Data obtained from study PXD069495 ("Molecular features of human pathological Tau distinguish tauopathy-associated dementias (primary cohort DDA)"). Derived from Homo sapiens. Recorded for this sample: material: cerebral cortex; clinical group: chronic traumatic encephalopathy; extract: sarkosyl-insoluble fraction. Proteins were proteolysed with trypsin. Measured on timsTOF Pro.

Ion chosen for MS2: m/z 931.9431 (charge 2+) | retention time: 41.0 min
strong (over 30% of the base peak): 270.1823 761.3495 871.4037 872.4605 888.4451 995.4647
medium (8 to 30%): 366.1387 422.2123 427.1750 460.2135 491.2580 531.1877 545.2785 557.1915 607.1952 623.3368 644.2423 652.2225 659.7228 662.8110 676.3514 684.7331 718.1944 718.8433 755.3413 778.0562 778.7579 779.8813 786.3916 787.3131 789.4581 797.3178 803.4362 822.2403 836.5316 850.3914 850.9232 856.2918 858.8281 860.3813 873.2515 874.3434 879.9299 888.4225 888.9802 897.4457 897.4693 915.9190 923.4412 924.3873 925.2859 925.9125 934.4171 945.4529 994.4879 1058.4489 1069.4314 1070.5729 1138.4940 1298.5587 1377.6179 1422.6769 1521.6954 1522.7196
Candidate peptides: {"NLNPNDSIVVNSC(pam)QM(ox)K": "good"}
Mods: propionamide on C13 and oxidation on M15
Theoretical neutral mass: 1861.8662 Da
Explained intensity: 13%
Bonds covered: 5 of 15
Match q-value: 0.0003
Protein match: General transcription factor 3C polypeptide 1 (GTF3C1, Q12789)
Protein's organism: Homo sapiens
Precursor neutral mass: 1861.872 Da
Residues whose order the peaks leave open: N1-N3, P4-S7, N11-C13, Q14-K16
Peak labels:
m/z 422.2123: y3
m/z 755.3413: b7
m/z 761.3495: y13²⁺
m/z 797.3178: y6
m/z 850.3914: b8-H2O
m/z 923.4412: parent-NH3²⁺
m/z 995.4647: y8
m/z 1521.6954: y13